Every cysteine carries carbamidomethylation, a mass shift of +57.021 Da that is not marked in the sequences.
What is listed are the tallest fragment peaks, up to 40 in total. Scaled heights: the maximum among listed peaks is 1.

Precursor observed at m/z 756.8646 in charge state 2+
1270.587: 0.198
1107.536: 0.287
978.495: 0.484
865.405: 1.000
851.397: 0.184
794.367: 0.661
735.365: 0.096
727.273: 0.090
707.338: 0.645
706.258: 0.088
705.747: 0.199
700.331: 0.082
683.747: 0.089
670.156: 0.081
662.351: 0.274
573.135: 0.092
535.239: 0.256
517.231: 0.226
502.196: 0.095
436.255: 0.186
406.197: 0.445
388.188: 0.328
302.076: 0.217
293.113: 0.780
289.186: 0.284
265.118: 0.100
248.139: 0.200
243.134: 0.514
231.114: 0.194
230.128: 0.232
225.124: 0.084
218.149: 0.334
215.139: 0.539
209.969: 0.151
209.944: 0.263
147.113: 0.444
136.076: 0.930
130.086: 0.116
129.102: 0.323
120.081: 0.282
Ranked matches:
1. ELYEIASPNYEGK - 99%
Modifications: none
Molecular formula: C68H101N15O24
Calculated mass: 1511.7144 Da
Share of listed intensity explained: 69%
Bond coverage: 7 of 12
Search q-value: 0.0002
Order taken from the database: E1-L2, P8-G12
Fragment annotation:
129.102 → y1-H2O
130.086 → y1-NH3
136.076 → Y immonium
147.113 → y1
215.139 → a2
225.124 → b2-H2O
243.134 → b2
265.118 → int(YE-CO)
293.113 → int(YE)
388.188 → b3-H2O
406.197 → b3
517.231 → b4-H2O
535.239 → b4
707.338 → y6
794.367 → y7
865.405 → y8
978.495 → y9
1107.536 → y10
1270.587 → y11

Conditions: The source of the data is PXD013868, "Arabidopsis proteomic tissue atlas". organism=Arabidopsis thaliana. Recorded for this sample: strain: Columbia-0; genotype: wild type. Proteolytic enzyme: trypsin. The mass spectrometer used was Q Exactive HF, with HCD as the fragmentation method.